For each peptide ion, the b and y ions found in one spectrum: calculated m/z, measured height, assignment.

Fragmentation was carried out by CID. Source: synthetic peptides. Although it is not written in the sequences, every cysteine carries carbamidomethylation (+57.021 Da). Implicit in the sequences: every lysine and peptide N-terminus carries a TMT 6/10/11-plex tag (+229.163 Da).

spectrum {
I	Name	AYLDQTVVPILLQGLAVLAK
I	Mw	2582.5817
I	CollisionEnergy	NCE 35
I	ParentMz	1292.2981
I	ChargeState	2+
376.2757  5.4 y1;
447.3128  9.7 y2;
464.2707  5.4 b2;
560.3969  14.0 y3;
577.3547  3.2 b3;
627.9210  5.4 y10++;
659.4653  4.3 y4;
684.4630  2.1 y11++;
692.3817  26.9 b4;
730.5024  9.7 y5;
732.9894  12.9 y12++;
782.5236  1.1 y13++;
820.4402  15.1 b5;
832.0578  5.4 y14++;
843.5865  4.3 y6;
900.6080  14.0 y7;
921.4879  21.5 b6;
946.6110  5.4 y16++;
1004.1244  5.4 y17++;
1020.5563  28.0 b7;
1028.6665  9.7 y8;
1060.6664  5.4 y18++;
1119.6248  100.0 b8;
1141.7506  2.1 y9;
1142.1981  14.0 y19++;
1216.6775  19.4 b9;
1254.8347  4.3 y10;
1329.7616  8.6 b10;
1367.9187  3.2 y11;
1442.8456  2.1 b11;
1464.9716  91.4 y12;
1555.9297  6.5 b12;
1564.0399  22.6 y13;
1663.1083  7.5 y14;
1683.9883  4.3 b13;
1741.0098  2.1 b14;
1854.0938  6.5 b15;
1892.2146  20.4 y16;
1925.1309  1.1 b16
}

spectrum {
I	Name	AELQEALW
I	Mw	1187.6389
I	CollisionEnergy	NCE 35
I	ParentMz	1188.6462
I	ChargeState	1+
430.2499  7.0 b2;
543.3340  7.0 b3;
671.3926  16.0 b4;
800.4351  36.0 b5;
871.4723  75.0 b6;
984.5563  100.0 b7
}

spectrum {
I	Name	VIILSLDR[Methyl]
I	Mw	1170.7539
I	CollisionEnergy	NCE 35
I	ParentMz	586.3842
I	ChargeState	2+
189.1346  34.0 y1;
304.1616  2.0 y2;
329.2386  33.0 b1;
417.2456  2.0 y3;
442.3227  30.0 b2;
504.2776  11.0 y4;
555.4067  28.0 b3;
617.3617  18.0 y5;
668.4908  25.0 b4;
730.4457  30.0 y6;
755.5228  18.0 b5;
843.5298  68.0 y7;
868.6069  5.0 b6;
983.6339  100.0 b7
}

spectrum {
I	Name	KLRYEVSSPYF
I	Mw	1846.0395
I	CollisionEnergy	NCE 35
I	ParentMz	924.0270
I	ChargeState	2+
329.1496  5.0 y2;
426.2024  13.0 y3;
513.2344  3.0 y4;
574.2745  5.0 y9++;
574.8632  47.0 b5++;
587.4281  13.0 b1;
624.3975  16.0 b6++;
630.8166  1.0 y10++;
667.9135  19.0 b7++;
699.3348  4.0 y6;
700.5121  6.0 b2;
711.4294  42.0 b8++;
759.9559  23.0 b9++;
828.3774  5.0 y7;
841.4875  100.0 b10++;
856.6133  6.0 b3;
991.4407  4.0 y8;
1019.6766  2.0 b4;
1147.5419  8.0 y9;
1148.7192  19.0 b5;
1247.7876  11.0 b6;
1260.6259  15.0 y10;
1334.8197  9.0 b7;
1421.8517  25.0 b8
}

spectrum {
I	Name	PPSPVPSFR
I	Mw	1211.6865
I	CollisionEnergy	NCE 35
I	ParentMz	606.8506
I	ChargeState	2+
175.1190  4.0 y1;
322.1874  3.0 y2;
327.2230  3.0 b1;
409.2194  1.0 y3;
506.2722  22.0 y4;
511.3078  17.0 b3;
702.3933  23.0 y6;
707.4290  100.0 b5;
789.4254  10.0 y7;
886.4781  75.0 y8;
891.5137  9.0 b7;
1038.5822  23.0 b8
}

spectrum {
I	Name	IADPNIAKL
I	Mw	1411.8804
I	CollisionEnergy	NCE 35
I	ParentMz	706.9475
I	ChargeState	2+
343.2543  8.0 b1;
414.2914  6.0 b2;
489.3598  4.0 y2;
529.3184  100.0 b3;
560.3969  6.0 y3;
641.4002  19.0 b8++;
673.4810  2.0 y4;
740.4140  1.0 b5;
853.4981  3.0 b6;
884.5767  92.0 y6;
924.5352  2.0 b7;
999.6036  5.0 y7;
1070.6407  9.0 y8
}

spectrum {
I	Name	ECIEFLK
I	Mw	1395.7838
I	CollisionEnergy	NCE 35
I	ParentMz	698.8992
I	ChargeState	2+
359.2128  36.0 b1;
376.2757  61.0 y1;
489.3598  42.0 y2;
519.2435  52.0 b2;
519.7964  3.0 y6++;
632.3275  37.0 b3;
636.4282  94.0 y3;
761.3701  100.0 b4;
765.4708  77.0 y4;
878.5549  41.0 y5;
908.4385  70.0 b5;
1021.5226  70.0 b6;
1038.5856  76.0 y6
}

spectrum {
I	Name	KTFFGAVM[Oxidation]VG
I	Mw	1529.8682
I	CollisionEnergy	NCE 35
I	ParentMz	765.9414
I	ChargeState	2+
322.1431  4.0 y3;
421.2115  1.0 y4;
492.2487  4.0 y5;
520.3207  6.0 b5++;
555.8392  37.0 b6++;
587.4281  4.0 b1;
605.3734  57.0 b7++;
678.8911  100.0 b8++;
688.4758  2.0 b2;
696.3385  38.0 y7;
728.4254  84.0 b9++;
835.5442  4.0 b3;
982.6126  8.0 b4;
1039.6340  3.0 b5;
1110.6711  11.0 b6;
1209.7396  20.0 b7
}

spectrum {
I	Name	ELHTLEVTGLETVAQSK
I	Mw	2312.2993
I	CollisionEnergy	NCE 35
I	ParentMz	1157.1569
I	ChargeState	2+
359.2128  20.0 b1;
376.2757  16.0 y1;
463.3078  29.0 y2;
472.2969  32.0 b2;
576.8267  2.0 b8++;
581.3375  13.0 y9++;
591.3663  25.0 y3;
605.3375  2.0 b9++;
609.3558  42.0 b3;
661.8795  4.0 b10++;
662.4034  65.0 y4;
681.3955  2.0 y11++;
710.4034  31.0 b4;
726.4008  3.0 b11++;
761.4719  24.0 y5;
776.9246  2.0 b12++;
823.4875  38.0 b5;
826.4589  2.0 b13++;
852.9827  1.0 y14++;
861.9774  3.0 b14++;
862.5195  51.0 y6;
921.5121  5.0 y15++;
926.0067  4.0 b15++;
952.5301  97.0 b6;
969.5227  8.0 b16++;
978.0542  11.0 y16++;
991.5621  43.0 y7;
1051.5985  76.0 b7;
1104.6462  25.0 y8;
1161.6677  16.0 y9;
1209.6677  16.0 b9;
1262.7153  100.0 y10;
1322.7517  25.0 b10;
1361.7838  60.0 y11;
1451.7943  28.0 b11;
1490.8263  52.0 y12;
1552.8420  7.0 b12;
1603.9104  35.0 y13;
1651.9104  7.0 b13;
1704.9581  33.0 y14;
1722.9475  12.0 b14;
1842.0170  22.0 y15;
1851.0061  9.0 b15;
1938.0381  6.0 b16;
1955.1011  8.0 y16
}

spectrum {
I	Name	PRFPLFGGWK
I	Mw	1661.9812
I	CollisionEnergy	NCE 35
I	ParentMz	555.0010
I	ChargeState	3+
242.1657  1.3 b2++;
281.6812  3.8 y2++;
315.6999  7.7 b3++;
364.2263  32.1 b4++;
376.2757  69.2 y1;
412.2368  7.7 y5++;
420.7683  37.2 b5++;
468.7789  2.6 y6++;
483.3241  5.1 b2;
494.3025  32.1 b6++;
517.3052  14.1 y7++;
522.8132  55.1 b7++;
562.3550  20.5 y2;
590.8395  1.3 y8++;
619.3765  34.6 y3;
630.3925  28.2 b3;
644.3636  21.8 b9++;
668.8900  1.3 y9++;
676.3979  100.0 y4;
727.4453  2.6 b4;
823.4664  60.3 y5;
840.5293  21.8 b5;
936.5505  5.1 y6;
987.5977  5.1 b6;
1033.6033  5.1 y7;
1044.6193  3.8 b7;
1101.6406  6.4 b8
}

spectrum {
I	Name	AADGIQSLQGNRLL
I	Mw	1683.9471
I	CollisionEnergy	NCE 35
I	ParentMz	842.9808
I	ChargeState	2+
301.2073  18.9 b1;
372.2444  10.8 b2;
401.2871  2.7 y3;
487.2714  97.3 b3;
514.7960  5.4 y9++;
515.3300  5.4 y4;
544.2928  13.5 b4;
571.3380  8.1 y10++;
572.3515  16.2 y5;
599.8488  13.5 y11++;
657.3769  27.0 b5;
692.8808  18.9 y13++;
700.4100  18.9 y6;
720.8915  40.6 b12++;
777.4335  32.4 b13++;
785.4355  40.6 b6;
813.4941  97.3 y7;
872.4675  10.8 b7;
900.5261  13.5 y8;
985.5516  10.8 b8;
1028.5847  16.2 y9;
1113.6101  16.2 b9;
1141.6688  5.4 y10;
1170.6316  8.1 b10;
1198.6902  100.0 y11;
1284.6746  2.7 b11;
1313.7172  8.1 y12;
1384.7543  10.8 y13
}

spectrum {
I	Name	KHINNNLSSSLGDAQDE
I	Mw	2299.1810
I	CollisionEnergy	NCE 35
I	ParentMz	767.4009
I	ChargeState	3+
263.0874  3.4 y2;
294.2177  1.1 b1++;
362.7471  2.3 b2++;
391.1460  6.9 y3;
419.2892  4.6 b3++;
462.1831  4.6 y4;
476.3106  2.3 b4++;
533.3321  3.4 b5++;
577.2100  2.3 y5;
587.4281  5.7 b1;
590.3536  13.8 b6++;
634.2314  21.8 y6;
646.8956  27.6 b7++;
690.4116  20.7 b8++;
724.4870  16.1 b2;
733.9276  21.8 b9++;
747.3156  24.1 y7;
777.4437  17.2 b10++;
834.3476  85.1 y8;
837.5711  4.6 b3;
862.4964  35.6 b12++;
920.0099  100.0 b13++;
921.3796  14.9 y9;
951.6140  52.9 b4;
955.5284  96.5 b14++;
1008.4116  4.6 y10;
1019.5577  56.3 b15++;
1077.0712  5.7 b16++
}

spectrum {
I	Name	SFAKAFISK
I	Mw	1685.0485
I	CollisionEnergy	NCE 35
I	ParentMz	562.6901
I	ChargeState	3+
188.6415  3.0 y1++;
317.2022  15.1 b1;
376.2757  24.2 y1;
446.7865  60.6 b4++;
463.3078  87.9 y2;
464.2707  30.3 b2;
482.3050  72.7 b5++;
535.3077  12.1 b3;
555.8392  87.9 b6++;
576.3918  81.8 y3;
612.3813  100.0 b7++;
655.8973  30.3 b8++;
685.4340  69.7 y8++;
723.4603  48.5 y4;
794.4974  36.4 y5;
1110.6711  3.0 b6;
1223.7552  6.1 b7
}